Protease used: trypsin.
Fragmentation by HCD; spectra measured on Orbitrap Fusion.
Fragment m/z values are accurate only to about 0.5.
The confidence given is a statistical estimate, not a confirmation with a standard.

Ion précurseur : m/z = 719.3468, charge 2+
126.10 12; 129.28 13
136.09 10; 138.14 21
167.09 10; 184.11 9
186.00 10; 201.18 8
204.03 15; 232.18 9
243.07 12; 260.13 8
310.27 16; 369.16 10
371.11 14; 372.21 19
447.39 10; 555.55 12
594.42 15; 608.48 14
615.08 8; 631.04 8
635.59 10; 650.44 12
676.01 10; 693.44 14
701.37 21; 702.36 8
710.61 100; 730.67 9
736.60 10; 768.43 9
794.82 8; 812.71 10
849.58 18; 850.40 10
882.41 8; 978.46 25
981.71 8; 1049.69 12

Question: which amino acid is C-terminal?
K, lysine.

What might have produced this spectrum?
QMEAEGVVFHYK
Estimated probability: 99%

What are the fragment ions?
y(2) at 310.27, y(3) at 447.39, y(4) at 594.42, y(5) at 693.44, y(7) at 849.58, y(8) at 978.46, y(9) at 1049.69, b(2) at 260.13, y(1)-H2O at 129.28, b(3)-NH3 at 372.21, a(2) at 232.18, precursor-H2O^2 at 710.61, Imm-Y at 136.09, y(7)+i at 850.40

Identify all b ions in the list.
b2.

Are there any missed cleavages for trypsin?
No.

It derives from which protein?
Glutamate synthase subunit beta (KEC54_18005, A0AAX3WBY2), residues 204 to 215; the same sequence is also encoded elsewhere (other genes: 1).